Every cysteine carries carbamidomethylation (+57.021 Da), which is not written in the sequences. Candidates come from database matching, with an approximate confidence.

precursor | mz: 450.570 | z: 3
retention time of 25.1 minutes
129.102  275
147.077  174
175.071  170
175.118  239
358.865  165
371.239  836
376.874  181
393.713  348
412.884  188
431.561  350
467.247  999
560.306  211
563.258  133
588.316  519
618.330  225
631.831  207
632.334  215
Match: SSK(+114.04)FGSRDPVR (99%)
Calculated monoisotopic mass: 1348.6848 Da; Bond coverage: 6 of 10; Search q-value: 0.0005; Taxon: Mus musculus; Precursor neutral mass: 1348.688 Da
Interpreted peaks: 147.077: a_2; 175.071: b_2; 175.118: y_1; 371.239: y_3; 393.713: y_7(2+); 467.247: y_8(2+); 588.316: y_9(2+); 631.831: y_10(2+); 632.334: y_10(2+) 13C

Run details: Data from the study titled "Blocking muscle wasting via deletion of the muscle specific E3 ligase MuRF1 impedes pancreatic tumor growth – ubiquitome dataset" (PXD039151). Material from Mus musculus was analysed. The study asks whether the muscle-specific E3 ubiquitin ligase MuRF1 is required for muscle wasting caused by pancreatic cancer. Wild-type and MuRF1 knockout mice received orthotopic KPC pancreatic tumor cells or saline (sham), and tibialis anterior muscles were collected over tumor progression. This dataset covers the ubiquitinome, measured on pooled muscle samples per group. Sample conditions: material: tibialis anterior muscle (pooled); extract: diGly (K-ε-GG) ubiquitin remnant peptide enrichment. Digestion was done with trypsin. Fragment spectra were generated by HCD and measured on Orbitrap Fusion Lumos.